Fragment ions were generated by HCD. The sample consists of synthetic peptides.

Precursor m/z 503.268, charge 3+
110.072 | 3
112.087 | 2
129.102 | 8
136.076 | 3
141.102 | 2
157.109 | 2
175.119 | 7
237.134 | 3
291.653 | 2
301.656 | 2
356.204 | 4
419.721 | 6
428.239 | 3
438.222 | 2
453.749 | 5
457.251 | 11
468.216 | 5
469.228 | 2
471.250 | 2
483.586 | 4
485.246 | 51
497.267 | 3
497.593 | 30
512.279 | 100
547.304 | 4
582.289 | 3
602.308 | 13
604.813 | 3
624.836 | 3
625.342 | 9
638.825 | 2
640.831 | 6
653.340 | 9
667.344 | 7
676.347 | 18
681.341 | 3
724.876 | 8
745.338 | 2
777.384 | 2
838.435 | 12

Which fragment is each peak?
y1 +R 175.119
y5 602.308
y5++ 301.656
y7++ +PR 428.239
y9++ +PA 512.279
y12++ +GAE 640.831
y13++ +A 676.347
b4 356.204
b5 +E 485.246
b6++ +P 291.653
b7 +A 653.340
b9++ +PR 453.749
b13++ 667.344
y1-H2O 157.109
y7-NH3 838.435
y7-NH3++ 419.721
b5-NH3 468.216
a5 457.251
a7 625.342
prec-H2O+++ 497.267
prec-NH3+++ 497.593
immonium R-NH3 112.087

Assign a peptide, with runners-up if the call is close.
RAGAEPAPRPC(+57.02)LGR
Probability: 0.99

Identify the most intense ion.
The ion y9++ accounts for m/z 512.279: the last 9 residues (PAPRPCLGR), charge 2+.

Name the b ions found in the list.
b4, b5, b6, b7, b9 and b13.